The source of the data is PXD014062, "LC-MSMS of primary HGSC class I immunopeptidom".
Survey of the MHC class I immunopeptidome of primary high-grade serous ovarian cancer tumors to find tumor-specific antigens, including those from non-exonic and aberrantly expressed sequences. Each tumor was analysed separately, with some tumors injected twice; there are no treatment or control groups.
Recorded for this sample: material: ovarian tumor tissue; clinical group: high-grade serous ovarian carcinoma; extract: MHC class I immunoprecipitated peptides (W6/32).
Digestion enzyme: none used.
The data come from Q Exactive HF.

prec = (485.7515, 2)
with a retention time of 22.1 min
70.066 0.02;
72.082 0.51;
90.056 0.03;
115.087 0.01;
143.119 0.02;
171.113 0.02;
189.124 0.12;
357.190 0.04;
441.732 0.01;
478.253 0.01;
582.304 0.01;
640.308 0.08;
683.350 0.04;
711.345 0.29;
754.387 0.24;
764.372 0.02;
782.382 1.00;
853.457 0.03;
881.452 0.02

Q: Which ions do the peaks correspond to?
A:
- b8, 782.38
- Imm-V, 72.08
- b7, 711.35
- a8, 754.39
- y2, 189.12
- b6, 640.31
- b3, 357.19
- a7, 683.35
- y1, 90.06
- a9, 853.46
- b9, 881.45
- b8-H2O, 764.37
- Imm-P, 70.07
- y2-H2O, 171.11

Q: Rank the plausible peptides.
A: AERPGEAAVA
Reliability: 99%